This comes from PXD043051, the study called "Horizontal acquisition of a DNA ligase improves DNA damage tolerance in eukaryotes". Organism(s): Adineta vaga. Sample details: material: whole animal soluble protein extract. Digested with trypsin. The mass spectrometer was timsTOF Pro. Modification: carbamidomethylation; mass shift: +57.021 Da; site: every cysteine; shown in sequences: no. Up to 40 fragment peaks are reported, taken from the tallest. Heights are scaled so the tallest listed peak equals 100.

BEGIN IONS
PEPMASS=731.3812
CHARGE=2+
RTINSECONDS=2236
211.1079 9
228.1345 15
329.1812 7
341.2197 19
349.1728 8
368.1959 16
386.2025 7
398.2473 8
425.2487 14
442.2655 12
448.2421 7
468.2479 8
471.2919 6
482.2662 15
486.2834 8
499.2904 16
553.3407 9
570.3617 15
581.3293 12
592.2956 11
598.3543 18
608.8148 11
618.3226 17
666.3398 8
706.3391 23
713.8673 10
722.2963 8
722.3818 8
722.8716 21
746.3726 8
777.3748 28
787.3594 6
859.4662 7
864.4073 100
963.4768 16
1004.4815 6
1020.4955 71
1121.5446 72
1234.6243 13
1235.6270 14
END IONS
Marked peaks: [(349.1728, "y3"), (448.2421, "y4"), (592.2956, "y6"), (706.3391, "y7"), (777.3748, "y8"), (864.4073, "y9"), (963.4768, "y10"), (1020.4955, "y11"), (1121.5446, "y12"), (1234.6243, "y13"), (228.1345, "b2"), (341.2197, "b3"), (442.2655, "b4"), (499.2904, "b5"), (598.3543, "b6"), (608.8148, "y13-H2O++"), (211.1079, "b2-NH3"), (482.2662, "b5-NH3"), (581.3293, "b6-NH3"), (471.2919, "a5"), (570.3617, "a6"), (722.3818, "precursor-H2O++"), (722.8716, "precursor-NH3++"), (329.1812, "internal NLT"), (386.2025, "internal NLTG"), (1235.6270, "y13 isotope")]
Best candidate: INLTGVSANGSVDSK
ID confidence: almost certain, 99%
Runners-up: none in contention
Modified residues: none | Chemical formula: C60H104N18O24 | Precursor mass error: +0.5 ppm | Bond coverage: 10 of 14 | Precursor neutral mass: 1460.748 Da | Stretches of unproven order: I1-N2, G10-S11, D13-K15